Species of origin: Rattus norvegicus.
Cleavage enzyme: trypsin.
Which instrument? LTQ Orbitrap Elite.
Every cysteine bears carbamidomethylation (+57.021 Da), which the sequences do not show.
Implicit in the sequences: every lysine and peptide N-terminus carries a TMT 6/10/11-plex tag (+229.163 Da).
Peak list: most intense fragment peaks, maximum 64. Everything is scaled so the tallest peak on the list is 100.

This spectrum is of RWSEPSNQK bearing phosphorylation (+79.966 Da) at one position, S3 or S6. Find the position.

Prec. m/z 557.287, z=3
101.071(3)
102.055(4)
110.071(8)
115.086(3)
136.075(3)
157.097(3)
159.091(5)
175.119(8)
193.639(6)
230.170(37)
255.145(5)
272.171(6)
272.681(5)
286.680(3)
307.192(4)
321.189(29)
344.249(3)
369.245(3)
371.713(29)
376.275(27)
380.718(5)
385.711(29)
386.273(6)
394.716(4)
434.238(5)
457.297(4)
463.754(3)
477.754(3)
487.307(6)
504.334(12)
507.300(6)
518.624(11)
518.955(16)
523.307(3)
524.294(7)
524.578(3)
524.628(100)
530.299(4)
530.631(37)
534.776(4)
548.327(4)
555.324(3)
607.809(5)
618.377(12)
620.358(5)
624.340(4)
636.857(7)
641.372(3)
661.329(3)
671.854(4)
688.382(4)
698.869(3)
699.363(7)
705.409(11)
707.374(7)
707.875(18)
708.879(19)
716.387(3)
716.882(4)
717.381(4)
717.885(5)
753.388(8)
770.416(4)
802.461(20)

The modified site is S3, giving RWS(ph)EPSNQK. y4 at 705.409 and y5 at 802.461 can be matched with the modification on S3, but not with it on S6.

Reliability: 0.99
Peak identities: 101.07 [immonium Q] | 102.06 [immonium E] | 159.09 [immonium W] | 193.64 [b1++] | 230.17 [intact tag] | 286.68 [b2++] | 321.19 [b3-H3PO4++] | 376.28 [y1] | 385.71 [b4-H3PO4++] | 386.27 [b1] | 434.24 [b5-H3PO4++] | 477.75 [b6-H3PO4++] | 487.31 [y2-NH3] | 504.33 [y2] | 524.63 [precursor-H3PO4+++] | 534.78 [b7-H3PO4++] | 555.32 [b2-NH3] | 618.38 [y3] | 641.37 [b3-H3PO4] | 688.38 [y4-NH3] | 705.41 [y4] | 770.42 [b4-H3PO4] | 802.46 [y5]